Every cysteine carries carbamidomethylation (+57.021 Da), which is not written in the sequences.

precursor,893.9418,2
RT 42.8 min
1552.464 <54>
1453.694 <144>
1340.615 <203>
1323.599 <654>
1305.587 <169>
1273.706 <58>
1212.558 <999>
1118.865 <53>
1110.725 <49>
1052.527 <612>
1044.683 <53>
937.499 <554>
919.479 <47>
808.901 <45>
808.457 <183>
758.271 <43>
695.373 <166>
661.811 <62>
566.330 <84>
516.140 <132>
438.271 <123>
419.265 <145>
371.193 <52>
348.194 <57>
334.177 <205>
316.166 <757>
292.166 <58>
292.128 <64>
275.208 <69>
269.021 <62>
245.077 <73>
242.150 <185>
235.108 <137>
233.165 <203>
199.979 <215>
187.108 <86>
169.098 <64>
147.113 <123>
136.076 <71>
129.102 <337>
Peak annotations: y1+ (147.113), y2+ (275.208), y3+ (438.271), y4+ (566.330), y5+ (695.373), y6+ (808.457), y7+ (937.499), y8+ (1052.527), y9+ (1212.558), y10+ (1340.615), y11+ (1453.694), b2+ (187.108), b3+ (334.177), y1-H2O+ (129.102), y10-NH3+ (1323.599), y10-H2O++ (661.811), b2-H2O+ (169.098), b3-H2O+ (316.166), SF internal (235.108), IQ internal (242.150), N[+0.9840]E internal (245.077), QY internal (292.128), YK internal (292.166), SFI internal (348.194), IEQ internal (371.193), imm. Y (136.076)
Peptide call: VSFIQCN[+0.9840]EIEQYKK [almost certain]
PTMs: deamidation on N7
Formula: C79H123N19O26S
Theoretical neutral mass: 1785.8607 Da
Matched intensity: 82%
Backbone bonds with an ion: 12 of 13
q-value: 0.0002
Residues the ladder does not order: V1-S2

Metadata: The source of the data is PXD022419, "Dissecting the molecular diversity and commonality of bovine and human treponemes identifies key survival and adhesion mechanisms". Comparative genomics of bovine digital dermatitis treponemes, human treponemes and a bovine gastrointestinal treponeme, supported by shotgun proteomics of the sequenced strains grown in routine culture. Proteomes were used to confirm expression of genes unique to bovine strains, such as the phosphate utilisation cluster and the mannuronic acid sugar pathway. The sample: organism: Treponema phagedenis; material: cell pellet. Cleavage enzyme: trypsin. Run on Q Exactive.